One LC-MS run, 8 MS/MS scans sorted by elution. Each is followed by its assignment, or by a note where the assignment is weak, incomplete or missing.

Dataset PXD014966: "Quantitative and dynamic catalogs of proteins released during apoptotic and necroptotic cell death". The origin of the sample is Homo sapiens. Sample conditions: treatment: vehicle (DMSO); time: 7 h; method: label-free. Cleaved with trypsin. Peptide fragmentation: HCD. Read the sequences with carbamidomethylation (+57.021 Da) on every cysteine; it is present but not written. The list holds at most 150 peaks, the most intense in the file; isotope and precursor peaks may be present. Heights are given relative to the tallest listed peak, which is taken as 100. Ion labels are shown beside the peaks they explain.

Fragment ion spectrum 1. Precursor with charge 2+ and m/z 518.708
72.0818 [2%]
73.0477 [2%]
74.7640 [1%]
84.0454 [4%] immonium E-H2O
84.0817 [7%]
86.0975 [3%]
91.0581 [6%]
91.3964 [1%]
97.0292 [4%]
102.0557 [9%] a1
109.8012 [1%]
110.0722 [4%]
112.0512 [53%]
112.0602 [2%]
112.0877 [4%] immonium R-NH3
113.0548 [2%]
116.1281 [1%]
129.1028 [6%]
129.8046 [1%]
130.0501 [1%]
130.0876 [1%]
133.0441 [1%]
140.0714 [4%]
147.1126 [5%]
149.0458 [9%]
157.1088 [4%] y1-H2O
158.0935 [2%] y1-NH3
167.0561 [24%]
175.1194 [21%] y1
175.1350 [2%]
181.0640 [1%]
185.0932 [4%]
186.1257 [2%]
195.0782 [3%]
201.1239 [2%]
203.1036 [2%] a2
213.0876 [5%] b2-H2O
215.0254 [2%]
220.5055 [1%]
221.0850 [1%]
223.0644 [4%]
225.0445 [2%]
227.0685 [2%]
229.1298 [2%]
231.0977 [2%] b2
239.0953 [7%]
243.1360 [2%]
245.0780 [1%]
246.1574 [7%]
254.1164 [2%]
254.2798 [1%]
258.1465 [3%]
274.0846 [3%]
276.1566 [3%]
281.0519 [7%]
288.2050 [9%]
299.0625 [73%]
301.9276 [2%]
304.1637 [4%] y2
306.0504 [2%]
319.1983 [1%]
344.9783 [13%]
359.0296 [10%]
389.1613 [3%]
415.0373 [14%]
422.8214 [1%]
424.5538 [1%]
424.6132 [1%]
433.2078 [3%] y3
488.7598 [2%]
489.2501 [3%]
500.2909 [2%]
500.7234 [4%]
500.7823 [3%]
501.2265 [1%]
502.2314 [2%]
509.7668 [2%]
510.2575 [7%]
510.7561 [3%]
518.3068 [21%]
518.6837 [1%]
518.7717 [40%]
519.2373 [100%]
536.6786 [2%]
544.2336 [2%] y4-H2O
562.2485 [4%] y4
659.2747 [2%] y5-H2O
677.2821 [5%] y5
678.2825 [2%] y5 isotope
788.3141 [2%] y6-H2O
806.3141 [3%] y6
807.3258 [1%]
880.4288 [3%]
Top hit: ETEDEEER
Probability: 0.99

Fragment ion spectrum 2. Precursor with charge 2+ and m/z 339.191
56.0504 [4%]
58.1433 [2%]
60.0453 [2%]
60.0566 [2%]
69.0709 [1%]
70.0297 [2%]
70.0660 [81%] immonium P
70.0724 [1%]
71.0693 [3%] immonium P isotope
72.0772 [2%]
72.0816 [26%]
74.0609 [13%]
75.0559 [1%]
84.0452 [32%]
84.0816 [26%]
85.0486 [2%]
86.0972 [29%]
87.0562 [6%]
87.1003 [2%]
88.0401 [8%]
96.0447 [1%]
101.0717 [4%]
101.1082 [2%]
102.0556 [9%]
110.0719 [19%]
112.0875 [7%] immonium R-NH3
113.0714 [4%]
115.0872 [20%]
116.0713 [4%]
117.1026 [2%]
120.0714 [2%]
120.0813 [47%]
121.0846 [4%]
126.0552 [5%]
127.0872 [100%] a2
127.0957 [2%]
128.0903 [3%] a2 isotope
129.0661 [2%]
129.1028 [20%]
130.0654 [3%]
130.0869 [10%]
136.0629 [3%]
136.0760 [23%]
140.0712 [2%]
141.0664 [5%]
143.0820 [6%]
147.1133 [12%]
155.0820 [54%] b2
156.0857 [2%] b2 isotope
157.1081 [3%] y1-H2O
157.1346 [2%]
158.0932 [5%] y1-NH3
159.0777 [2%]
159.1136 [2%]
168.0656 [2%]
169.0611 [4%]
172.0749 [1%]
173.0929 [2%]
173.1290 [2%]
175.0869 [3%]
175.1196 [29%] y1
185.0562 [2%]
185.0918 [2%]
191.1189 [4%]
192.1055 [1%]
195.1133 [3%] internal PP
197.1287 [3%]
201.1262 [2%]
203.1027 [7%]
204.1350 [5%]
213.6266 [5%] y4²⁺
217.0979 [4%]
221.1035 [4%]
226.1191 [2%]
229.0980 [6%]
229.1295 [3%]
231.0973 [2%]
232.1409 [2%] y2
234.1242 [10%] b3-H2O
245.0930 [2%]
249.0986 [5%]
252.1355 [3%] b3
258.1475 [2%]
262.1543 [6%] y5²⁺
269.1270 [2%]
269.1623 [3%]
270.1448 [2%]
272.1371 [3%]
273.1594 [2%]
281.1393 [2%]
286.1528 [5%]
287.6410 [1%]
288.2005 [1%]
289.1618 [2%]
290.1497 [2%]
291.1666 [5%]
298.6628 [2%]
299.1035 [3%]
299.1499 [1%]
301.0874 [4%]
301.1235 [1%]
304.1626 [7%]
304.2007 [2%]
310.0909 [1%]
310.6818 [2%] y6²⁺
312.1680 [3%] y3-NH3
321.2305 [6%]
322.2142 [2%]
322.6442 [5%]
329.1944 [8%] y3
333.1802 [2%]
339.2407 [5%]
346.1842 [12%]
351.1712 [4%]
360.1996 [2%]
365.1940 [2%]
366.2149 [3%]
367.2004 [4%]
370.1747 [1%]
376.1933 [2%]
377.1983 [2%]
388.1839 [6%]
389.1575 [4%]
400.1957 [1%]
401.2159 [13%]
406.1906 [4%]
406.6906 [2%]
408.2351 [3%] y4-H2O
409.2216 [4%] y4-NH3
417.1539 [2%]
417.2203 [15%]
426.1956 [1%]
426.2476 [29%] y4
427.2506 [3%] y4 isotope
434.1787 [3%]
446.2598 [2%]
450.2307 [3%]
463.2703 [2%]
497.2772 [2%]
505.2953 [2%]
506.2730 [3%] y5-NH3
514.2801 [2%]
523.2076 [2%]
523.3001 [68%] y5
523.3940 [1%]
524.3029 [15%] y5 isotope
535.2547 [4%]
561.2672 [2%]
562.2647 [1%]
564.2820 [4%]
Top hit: GPPPPGR
Probability: 0.80

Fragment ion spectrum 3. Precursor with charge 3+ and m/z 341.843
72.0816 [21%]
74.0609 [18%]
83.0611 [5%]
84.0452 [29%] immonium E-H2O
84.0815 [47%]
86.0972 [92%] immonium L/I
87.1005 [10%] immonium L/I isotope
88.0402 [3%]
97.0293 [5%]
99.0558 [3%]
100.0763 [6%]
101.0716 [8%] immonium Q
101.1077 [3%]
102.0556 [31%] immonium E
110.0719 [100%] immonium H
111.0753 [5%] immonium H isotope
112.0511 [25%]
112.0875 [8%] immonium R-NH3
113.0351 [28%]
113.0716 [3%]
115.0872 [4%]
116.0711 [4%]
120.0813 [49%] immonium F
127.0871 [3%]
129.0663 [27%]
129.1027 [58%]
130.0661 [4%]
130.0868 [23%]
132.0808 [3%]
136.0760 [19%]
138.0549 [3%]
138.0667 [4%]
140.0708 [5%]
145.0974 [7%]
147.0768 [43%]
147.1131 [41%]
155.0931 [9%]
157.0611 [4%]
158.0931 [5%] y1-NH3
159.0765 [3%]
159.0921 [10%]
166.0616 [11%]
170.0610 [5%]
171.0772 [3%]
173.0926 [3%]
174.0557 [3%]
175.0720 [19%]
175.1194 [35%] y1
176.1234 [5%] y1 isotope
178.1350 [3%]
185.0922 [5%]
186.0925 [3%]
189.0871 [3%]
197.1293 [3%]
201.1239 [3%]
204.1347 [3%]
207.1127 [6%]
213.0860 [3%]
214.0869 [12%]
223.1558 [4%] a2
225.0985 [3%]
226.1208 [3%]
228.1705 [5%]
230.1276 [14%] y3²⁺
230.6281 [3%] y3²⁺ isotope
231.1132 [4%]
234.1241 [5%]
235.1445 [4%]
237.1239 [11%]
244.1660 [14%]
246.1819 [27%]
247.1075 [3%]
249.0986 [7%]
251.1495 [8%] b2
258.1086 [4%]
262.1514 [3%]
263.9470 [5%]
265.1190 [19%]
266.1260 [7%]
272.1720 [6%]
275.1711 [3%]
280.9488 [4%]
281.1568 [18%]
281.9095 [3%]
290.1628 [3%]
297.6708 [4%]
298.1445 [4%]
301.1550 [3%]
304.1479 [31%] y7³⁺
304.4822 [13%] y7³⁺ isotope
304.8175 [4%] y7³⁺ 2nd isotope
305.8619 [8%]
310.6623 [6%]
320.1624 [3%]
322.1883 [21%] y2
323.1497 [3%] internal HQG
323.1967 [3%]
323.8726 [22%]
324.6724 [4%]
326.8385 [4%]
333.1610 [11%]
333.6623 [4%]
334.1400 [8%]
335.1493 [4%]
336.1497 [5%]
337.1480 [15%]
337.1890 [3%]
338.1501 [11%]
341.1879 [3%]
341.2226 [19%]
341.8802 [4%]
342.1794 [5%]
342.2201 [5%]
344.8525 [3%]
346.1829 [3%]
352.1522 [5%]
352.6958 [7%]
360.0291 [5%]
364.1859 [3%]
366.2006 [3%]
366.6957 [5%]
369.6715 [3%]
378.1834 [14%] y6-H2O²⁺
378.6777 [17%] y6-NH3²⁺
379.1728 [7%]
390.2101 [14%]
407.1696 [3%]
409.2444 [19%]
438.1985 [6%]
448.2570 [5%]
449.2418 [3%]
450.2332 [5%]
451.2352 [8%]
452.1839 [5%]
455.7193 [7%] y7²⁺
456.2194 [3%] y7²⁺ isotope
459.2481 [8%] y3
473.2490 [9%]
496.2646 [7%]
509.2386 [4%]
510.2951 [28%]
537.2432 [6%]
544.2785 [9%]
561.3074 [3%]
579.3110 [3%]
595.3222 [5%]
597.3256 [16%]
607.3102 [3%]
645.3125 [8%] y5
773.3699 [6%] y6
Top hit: IHQGEHFR
Probability: 0.98

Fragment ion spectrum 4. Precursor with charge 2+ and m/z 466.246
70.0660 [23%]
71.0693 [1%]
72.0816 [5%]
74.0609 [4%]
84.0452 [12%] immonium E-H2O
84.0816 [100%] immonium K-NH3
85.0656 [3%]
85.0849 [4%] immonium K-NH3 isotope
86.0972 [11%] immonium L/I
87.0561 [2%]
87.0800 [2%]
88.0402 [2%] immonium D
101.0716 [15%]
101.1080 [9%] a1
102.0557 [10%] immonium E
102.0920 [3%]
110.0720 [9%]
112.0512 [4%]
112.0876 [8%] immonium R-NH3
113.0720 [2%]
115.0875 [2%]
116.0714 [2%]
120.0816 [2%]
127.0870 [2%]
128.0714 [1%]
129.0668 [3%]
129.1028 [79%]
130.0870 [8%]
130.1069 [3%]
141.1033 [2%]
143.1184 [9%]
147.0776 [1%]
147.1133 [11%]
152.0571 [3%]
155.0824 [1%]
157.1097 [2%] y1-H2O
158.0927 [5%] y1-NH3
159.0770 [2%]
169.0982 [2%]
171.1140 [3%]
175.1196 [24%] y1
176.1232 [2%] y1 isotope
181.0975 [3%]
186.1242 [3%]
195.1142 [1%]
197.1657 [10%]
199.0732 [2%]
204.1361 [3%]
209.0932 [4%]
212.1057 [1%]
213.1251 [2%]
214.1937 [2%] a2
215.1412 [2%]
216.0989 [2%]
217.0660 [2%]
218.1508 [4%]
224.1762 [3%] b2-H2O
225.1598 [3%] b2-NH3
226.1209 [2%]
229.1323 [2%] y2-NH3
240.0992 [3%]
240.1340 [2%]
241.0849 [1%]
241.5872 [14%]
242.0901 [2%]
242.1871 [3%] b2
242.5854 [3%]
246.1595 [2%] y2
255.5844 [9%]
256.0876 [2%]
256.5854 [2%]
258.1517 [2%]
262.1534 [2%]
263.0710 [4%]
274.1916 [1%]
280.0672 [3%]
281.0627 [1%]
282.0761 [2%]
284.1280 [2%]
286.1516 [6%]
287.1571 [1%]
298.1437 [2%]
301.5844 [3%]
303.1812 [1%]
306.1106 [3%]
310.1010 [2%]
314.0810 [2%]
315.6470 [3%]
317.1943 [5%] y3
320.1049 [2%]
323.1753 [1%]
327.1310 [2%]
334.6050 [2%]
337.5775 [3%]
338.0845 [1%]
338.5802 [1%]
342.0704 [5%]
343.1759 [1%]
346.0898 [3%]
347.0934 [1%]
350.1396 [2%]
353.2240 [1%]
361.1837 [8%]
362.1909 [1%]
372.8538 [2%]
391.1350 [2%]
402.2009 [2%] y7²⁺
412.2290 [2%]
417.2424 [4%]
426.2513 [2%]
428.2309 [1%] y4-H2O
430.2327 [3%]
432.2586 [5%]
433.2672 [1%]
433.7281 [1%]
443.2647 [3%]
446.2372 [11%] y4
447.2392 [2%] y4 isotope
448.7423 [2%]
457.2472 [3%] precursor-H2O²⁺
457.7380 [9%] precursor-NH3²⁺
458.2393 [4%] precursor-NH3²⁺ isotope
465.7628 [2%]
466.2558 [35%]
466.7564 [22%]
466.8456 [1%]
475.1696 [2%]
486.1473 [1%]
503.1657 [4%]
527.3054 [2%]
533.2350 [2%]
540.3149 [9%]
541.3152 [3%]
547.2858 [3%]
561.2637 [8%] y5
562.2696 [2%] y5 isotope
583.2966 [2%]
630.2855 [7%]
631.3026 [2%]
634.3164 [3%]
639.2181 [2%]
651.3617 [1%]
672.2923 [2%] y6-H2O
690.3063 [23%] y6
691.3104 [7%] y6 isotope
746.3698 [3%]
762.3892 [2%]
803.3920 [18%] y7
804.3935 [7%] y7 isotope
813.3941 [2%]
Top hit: KLEDEAAR
Probability: 0.99

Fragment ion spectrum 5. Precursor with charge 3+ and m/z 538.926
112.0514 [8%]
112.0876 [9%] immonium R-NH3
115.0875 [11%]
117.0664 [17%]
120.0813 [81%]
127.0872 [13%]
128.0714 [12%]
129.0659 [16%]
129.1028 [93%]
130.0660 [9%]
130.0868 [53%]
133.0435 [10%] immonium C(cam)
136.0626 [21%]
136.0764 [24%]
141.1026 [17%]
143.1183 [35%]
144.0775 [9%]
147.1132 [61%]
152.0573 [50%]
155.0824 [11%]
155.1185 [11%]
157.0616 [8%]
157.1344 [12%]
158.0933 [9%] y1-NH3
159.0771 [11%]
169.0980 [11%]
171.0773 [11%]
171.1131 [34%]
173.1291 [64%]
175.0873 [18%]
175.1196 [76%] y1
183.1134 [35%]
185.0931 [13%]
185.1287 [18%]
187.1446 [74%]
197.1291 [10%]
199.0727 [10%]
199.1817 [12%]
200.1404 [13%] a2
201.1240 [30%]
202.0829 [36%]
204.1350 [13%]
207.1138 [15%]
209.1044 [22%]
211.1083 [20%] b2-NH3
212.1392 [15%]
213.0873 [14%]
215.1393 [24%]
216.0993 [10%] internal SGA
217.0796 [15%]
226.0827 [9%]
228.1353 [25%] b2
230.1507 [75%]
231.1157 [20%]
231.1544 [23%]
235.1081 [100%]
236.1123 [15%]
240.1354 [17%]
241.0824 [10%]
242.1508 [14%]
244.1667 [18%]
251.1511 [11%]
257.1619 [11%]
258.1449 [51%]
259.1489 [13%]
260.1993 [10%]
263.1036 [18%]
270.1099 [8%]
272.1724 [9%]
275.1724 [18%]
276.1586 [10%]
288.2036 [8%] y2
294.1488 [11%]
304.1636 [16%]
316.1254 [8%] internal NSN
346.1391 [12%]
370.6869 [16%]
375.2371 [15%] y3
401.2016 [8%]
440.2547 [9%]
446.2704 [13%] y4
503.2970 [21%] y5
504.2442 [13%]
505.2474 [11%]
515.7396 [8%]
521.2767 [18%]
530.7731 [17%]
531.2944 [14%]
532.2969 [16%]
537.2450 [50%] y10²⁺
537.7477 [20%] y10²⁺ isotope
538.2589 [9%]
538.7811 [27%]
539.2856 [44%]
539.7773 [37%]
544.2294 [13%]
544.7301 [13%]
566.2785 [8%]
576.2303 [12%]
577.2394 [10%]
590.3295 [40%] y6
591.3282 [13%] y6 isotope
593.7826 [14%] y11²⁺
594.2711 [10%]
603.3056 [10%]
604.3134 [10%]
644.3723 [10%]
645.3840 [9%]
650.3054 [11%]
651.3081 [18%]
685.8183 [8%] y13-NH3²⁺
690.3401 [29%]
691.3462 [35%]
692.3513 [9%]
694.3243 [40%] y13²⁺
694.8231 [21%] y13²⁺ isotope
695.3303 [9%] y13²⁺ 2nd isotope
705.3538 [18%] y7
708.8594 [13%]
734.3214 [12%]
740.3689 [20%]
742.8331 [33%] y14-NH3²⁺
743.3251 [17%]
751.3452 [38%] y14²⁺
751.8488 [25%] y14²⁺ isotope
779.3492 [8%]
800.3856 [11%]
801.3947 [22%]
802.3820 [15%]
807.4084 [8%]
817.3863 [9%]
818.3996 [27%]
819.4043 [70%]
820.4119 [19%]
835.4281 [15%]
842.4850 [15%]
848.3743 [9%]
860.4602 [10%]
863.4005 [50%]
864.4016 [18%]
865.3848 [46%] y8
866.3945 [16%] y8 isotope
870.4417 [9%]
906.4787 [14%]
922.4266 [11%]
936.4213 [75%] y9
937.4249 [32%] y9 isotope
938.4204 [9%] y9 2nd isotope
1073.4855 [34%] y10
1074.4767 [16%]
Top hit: LNSNLHACDSGASIR
Probability: 0.99

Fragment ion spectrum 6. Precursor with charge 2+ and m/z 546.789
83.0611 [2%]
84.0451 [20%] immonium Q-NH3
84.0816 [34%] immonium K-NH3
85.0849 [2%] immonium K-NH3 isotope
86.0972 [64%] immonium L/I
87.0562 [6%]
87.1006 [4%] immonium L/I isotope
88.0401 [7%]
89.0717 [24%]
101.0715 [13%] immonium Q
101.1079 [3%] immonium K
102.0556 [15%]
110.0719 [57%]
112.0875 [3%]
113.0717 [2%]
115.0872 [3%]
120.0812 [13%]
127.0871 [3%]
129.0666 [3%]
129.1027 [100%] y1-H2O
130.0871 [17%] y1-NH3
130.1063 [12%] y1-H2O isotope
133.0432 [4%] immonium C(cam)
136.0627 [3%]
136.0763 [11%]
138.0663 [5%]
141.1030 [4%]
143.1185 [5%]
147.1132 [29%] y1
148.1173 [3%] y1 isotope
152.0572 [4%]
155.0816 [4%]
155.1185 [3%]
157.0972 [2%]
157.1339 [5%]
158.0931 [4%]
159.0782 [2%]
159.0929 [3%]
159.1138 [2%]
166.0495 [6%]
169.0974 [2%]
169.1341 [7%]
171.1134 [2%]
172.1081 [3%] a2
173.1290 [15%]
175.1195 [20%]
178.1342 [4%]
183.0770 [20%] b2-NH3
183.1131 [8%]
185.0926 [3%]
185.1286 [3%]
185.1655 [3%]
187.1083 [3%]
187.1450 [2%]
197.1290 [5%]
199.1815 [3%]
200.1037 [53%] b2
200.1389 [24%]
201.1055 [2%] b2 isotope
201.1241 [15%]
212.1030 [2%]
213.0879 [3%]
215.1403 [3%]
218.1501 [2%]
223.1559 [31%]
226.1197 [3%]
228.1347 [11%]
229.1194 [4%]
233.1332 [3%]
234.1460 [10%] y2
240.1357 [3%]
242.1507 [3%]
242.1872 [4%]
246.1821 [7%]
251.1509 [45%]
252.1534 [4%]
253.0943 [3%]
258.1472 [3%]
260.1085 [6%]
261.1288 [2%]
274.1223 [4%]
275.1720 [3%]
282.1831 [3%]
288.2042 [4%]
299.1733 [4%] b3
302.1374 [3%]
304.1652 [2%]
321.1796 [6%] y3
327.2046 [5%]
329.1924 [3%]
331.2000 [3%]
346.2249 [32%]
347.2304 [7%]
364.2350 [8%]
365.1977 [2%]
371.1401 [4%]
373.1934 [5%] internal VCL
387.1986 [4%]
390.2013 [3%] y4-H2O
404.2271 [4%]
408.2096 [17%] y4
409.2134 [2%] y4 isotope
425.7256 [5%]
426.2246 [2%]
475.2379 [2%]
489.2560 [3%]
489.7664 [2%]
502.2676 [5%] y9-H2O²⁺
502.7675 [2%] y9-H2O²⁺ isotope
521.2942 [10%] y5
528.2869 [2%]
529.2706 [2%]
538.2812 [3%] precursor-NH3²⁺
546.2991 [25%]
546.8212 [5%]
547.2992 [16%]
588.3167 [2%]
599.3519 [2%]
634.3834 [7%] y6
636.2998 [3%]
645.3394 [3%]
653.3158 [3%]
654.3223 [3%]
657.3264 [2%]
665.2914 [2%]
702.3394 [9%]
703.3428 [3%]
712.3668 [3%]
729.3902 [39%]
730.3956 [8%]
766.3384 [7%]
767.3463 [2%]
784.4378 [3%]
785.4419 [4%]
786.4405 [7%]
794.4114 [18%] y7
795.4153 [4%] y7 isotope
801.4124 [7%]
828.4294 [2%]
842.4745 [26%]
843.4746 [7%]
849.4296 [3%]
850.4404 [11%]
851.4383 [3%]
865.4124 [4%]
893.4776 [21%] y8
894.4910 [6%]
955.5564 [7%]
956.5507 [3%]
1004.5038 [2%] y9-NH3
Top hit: AQVCLISSSK
Probability: 0.99
Likely interfering peptide: HLLPVETQR, 2+, precursor 546.81. Ions: y1 (175.1195); b2 (251.1509); b3 (364.2350); y3 (404.2271); y6 (729.3902); y7 (842.4745); y8 (955.5564)

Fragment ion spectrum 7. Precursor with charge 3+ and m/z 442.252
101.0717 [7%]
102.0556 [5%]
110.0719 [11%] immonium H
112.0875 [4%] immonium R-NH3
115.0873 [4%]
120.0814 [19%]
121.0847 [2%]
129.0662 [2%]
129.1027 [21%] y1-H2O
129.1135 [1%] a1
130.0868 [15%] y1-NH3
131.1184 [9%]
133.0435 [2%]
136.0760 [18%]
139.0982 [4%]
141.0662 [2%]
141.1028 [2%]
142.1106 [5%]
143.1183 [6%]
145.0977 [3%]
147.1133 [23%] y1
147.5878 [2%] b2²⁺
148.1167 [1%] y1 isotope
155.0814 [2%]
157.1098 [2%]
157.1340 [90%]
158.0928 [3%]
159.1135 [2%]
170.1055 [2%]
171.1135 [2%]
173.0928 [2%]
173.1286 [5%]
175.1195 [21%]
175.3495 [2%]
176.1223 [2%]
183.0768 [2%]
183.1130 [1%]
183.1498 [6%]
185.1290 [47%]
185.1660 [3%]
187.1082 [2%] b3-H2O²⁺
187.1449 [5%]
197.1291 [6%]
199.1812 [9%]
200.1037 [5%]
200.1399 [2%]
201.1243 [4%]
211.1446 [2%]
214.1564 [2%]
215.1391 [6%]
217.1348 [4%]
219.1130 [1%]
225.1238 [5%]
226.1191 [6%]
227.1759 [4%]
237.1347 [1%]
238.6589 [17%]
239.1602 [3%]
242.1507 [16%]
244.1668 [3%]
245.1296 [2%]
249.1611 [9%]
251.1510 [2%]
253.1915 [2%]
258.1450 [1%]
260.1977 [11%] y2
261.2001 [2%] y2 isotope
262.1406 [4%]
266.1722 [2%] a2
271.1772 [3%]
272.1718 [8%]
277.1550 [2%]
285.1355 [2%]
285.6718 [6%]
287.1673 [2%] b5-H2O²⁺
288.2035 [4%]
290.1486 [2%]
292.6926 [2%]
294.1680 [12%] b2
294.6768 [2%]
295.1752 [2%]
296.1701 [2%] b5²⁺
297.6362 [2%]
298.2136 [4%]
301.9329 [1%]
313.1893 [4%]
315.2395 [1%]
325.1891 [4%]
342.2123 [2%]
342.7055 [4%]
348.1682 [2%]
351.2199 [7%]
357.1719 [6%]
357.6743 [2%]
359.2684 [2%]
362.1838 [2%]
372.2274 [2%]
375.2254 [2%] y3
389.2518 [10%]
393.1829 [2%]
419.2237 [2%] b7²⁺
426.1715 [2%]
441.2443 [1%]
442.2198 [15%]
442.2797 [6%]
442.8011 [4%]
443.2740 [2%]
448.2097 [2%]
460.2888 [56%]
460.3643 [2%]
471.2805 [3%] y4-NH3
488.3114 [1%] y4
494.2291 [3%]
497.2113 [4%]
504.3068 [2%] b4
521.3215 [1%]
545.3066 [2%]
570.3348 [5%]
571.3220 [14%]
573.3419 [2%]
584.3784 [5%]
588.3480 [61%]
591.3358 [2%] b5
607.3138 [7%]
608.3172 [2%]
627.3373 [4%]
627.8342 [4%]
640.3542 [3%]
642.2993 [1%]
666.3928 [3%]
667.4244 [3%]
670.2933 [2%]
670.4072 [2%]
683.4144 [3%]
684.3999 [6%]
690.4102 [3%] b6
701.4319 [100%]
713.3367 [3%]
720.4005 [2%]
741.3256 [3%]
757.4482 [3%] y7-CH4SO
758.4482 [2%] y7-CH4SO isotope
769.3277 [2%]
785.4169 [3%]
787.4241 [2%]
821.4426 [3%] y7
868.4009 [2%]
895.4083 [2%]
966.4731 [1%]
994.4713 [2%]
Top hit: RHPLSVM(ox)LDLK
Probability: 0.90

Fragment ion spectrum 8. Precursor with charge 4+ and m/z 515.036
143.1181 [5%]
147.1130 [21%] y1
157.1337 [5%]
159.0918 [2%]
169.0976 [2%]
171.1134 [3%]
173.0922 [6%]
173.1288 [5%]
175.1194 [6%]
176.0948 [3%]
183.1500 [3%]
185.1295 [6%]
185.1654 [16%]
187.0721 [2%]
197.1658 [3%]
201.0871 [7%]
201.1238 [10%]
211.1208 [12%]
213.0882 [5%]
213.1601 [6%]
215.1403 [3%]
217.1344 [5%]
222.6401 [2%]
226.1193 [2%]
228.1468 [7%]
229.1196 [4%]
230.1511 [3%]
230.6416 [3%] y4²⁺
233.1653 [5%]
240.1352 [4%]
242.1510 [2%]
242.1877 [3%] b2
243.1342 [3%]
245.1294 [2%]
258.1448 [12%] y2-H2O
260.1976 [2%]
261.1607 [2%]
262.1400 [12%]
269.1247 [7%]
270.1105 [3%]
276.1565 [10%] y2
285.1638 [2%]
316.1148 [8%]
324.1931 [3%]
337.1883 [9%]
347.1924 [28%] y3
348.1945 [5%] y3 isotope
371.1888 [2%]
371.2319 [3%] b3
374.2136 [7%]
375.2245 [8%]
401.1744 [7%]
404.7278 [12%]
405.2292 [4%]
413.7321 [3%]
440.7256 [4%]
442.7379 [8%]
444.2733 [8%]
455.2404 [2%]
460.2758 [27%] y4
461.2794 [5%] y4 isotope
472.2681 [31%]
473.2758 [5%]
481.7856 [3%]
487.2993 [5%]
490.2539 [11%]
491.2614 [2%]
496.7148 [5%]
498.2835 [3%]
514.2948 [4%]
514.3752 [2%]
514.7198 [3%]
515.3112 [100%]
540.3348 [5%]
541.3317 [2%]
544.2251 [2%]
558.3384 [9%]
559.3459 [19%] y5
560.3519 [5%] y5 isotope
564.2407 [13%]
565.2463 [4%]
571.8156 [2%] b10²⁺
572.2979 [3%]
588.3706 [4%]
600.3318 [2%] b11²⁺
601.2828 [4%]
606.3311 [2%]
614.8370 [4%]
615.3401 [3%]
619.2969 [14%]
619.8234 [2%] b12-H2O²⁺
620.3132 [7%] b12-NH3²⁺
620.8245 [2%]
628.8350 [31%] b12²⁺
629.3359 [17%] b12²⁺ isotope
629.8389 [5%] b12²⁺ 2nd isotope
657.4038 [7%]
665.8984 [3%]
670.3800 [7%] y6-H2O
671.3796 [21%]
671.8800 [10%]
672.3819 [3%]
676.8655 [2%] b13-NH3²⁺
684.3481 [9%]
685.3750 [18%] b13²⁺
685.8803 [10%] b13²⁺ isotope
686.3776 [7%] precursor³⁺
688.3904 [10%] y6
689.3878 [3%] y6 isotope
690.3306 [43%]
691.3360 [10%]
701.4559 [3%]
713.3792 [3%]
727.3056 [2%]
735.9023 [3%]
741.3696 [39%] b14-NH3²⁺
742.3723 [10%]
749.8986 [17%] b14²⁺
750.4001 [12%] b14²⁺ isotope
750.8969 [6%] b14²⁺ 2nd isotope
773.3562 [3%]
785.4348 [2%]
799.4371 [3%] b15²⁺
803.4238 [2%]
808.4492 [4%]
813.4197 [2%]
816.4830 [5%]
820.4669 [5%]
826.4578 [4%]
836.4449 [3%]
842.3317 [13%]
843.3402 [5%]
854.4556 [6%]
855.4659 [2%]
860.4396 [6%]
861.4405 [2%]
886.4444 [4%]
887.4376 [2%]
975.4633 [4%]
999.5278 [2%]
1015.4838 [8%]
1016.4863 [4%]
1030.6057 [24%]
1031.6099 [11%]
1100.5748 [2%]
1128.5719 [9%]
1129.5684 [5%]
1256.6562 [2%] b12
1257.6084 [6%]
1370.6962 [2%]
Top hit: KLELSDNRVSGGLEVLAEK
Probability: 0.99
Likely interfering peptide: ARPFPDGLAEDIDK, 3+, precursor 515.26. Ions: b2 (228.1468); y2 (262.1400); y3 (375.2245); b4 (472.2681); y4 (490.2539); y5 (619.2969); b6 (684.3481); y6 (690.3306); b8 (854.4556); y8 (860.4396); y9 (975.4633)